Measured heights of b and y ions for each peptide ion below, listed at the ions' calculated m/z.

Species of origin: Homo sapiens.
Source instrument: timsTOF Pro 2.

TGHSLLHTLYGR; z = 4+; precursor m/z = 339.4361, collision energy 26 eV
[254.648,6][y_4++] [296.135,68][b_3] [373.701,66][y_6++] [395.204,36][y_3] [424.225,39][b_8++]
[496.251,57][b_5] [508.288,42][y_4] [609.336,100][y_5] [746.394,57][y_6] [859.478,32][y_7]
[1196.653,6][y_10]

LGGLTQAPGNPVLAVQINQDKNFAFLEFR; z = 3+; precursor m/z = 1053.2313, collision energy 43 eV
[322.187,91][y_2] [442.266,69][b_5] [570.325,90][b_6] [641.362,87][b_7] [782.420,31][y_6]
[795.436,53][b_9] [885.452,86][y_14++] [909.479,53][b_10] [1043.531,44][y_8] [1125.108,67][y_19++]
[1210.640,81][y_21++] [1259.166,75][y_22++] [1294.685,30][y_23++] [1358.714,100][y_24++] [1409.238,48][y_25++]

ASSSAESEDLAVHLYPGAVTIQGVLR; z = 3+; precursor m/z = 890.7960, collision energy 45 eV
[404.178,57][b_5] [444.293,48][y_4] [555.835,33][y_11++] [642.789,67][b_13++] [685.436,26][y_6]
[762.438,65][y_14++] [786.483,93][y_7] [847.491,65][y_16++] [864.322,67][b_9] [885.552,31][y_8]
[904.033,35][y_17++] [961.547,100][y_18++] [993.476,31][b_20++] [1013.610,50][y_10] [1026.068,42][y_19++]
[1069.584,69][y_20++] [1110.663,20][y_11] [1134.105,57][y_21++] [1169.624,52][y_22++] [1213.140,52][y_23++]
[1273.726,17][y_12] [1386.810,33][y_13]

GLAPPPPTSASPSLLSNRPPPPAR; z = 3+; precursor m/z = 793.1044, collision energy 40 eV
[269.161,34][y_5++] [339.203,39][b_4] [436.255,56][b_5] [533.308,26][b_6] [634.367,40][y_6]
[652.875,100][y_12++] [701.402,62][y_13++] [744.918,49][y_14++] [790.468,41][y_7] [823.952,56][y_16++]
[872.473,24][b_18++] [923.003,89][y_18++] [971.529,83][y_19++] [1020.055,91][y_20++] [1068.582,49][y_21++]
[1104.627,38][y_10]